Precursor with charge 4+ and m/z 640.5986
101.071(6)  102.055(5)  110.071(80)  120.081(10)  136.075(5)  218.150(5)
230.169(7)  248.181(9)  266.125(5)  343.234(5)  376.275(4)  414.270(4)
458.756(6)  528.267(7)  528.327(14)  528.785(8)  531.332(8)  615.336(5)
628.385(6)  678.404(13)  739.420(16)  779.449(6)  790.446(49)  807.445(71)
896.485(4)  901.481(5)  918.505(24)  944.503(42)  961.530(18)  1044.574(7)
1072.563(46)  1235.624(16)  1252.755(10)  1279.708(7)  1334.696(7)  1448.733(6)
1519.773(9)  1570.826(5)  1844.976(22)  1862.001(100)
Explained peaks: {"y1+ +K[+229.1629]": 376.28, "y4+ +FES": 739.42, "y17++++": 615.34, "b6+": 896.49, "b12+": 1570.83, "immonium E": 102.06, "immonium H": 110.07, "immonium F": 120.08, "immonium Y": 136.08, "intact tag": 230.17}
Peptide candidates:
1) TANK[+229.1629]DHLVNAYNHLFESK[+229.1629] (tentative, 60%)
2) none of these (tentative, 40%)
Precursor neutral mass: 2558.365 Da

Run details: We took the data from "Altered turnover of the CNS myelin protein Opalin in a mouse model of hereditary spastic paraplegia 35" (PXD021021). Sample: Mus musculus. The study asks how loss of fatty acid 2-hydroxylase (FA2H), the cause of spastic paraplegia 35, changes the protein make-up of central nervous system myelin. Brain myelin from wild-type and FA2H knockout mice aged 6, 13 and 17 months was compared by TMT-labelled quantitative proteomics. Sample details: material: brain myelin; mixed conditions: wild type and FA2H knockout at 6, 13 and 17 months. Peptides were produced with trypsin as the protease. Mass spectrometer: LTQ Orbitrap Velos. The peak lists were processed by MaxQuant, which moves fragments of known charge to their 1+ m/z.